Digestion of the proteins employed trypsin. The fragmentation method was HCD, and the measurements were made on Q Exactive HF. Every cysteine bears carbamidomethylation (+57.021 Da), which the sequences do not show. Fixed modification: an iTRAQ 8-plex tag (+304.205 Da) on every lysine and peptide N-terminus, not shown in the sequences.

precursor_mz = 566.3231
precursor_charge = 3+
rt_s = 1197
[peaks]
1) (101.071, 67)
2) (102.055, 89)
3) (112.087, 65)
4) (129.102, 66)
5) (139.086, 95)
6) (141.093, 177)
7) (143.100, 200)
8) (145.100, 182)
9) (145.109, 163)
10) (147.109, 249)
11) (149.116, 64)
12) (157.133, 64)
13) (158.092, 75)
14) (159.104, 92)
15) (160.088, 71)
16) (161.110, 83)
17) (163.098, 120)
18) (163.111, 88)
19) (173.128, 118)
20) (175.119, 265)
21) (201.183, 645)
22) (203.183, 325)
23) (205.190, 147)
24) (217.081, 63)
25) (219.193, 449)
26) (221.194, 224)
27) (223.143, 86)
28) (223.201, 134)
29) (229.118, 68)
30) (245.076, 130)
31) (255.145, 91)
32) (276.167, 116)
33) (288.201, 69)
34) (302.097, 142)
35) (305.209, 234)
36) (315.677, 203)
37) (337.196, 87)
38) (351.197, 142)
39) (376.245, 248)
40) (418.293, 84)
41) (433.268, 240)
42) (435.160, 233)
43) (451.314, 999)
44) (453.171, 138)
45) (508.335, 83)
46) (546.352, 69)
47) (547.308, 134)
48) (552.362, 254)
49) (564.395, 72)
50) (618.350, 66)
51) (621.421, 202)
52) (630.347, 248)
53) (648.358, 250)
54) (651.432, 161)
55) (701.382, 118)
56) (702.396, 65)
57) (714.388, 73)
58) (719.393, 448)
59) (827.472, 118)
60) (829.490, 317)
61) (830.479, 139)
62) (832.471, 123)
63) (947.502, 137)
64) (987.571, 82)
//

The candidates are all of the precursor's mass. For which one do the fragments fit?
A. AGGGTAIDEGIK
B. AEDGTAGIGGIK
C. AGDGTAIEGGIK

AGGGTAIDEGIK, choice A. Count of matched b and y ions: 10 for A, 4 for B and 5 for C.

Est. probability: 0.99
Peak annotations: 102.055 (Imm-E); 302.097 (internal DEG); 305.209 (tag ion); 376.245 (b1); 433.268 (b2); 451.314 (y1); 547.308 (b4); 564.395 (y2); 621.421 (y3); 630.347 (b5-18); 648.358 (b5); 701.382 (b6-18); 719.393 (b6); 832.471 (b7); 947.502 (b8)